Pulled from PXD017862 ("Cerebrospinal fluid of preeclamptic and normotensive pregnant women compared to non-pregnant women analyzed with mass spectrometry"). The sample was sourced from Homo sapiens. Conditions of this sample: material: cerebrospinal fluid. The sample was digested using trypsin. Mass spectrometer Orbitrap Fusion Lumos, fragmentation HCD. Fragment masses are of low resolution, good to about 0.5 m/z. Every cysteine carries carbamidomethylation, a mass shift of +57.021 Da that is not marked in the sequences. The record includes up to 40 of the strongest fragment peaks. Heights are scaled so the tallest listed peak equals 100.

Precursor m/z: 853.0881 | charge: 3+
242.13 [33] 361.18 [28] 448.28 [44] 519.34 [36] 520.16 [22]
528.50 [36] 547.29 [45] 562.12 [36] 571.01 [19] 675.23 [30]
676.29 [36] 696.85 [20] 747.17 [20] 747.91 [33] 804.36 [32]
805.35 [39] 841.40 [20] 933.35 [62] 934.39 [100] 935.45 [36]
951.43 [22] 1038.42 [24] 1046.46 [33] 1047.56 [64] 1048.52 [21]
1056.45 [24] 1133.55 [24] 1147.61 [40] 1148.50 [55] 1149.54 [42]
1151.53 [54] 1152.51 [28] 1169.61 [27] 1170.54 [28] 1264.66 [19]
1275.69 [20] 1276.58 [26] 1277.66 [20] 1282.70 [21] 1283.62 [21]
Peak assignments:
| m/z | ion |
|---|---|
| 361.18 | y3 +GER |
| 448.28 | y4 +S |
| 547.29 | y5 +V |
| 675.23 | y6 +Q |
| 804.36 | y7 +E |
| 933.35 | y8 +E |
| 1046.46 | y9 +L |
| 1147.61 | y10 +T |
| 1275.69 | y11 +Q |
| 841.40 | b7 |
| 1056.45 | b9 +QS |
| 1169.61 | b10 +I |
| 1282.70 | b11 +L |
| 676.29 | b6-H2O |
| 951.43 | b8-H2O |
| 1038.42 | b9-H2O |
| 1151.53 | b10-H2O |
| 1264.66 | b11-H2O |
| 696.85 | b12-H2O++ |
| 1170.54 | y20-NH3++ or y20-H2O++ |
| 1283.62 | b11 13C |
Best match: Q(+0.98)ALNEHFQSILQTLEEQVSGER [45%] / QALN(+0.98)EHFQSILQTLEEQVSGER [35%] / QALNEHFQ(+0.98)SILQTLEEQVSGER [10%]
Localization is not certain.
From protein: Amyloid beta precursor like protein 1 (APLP1, P51693); Residues: 348-369; Organism: Homo sapiens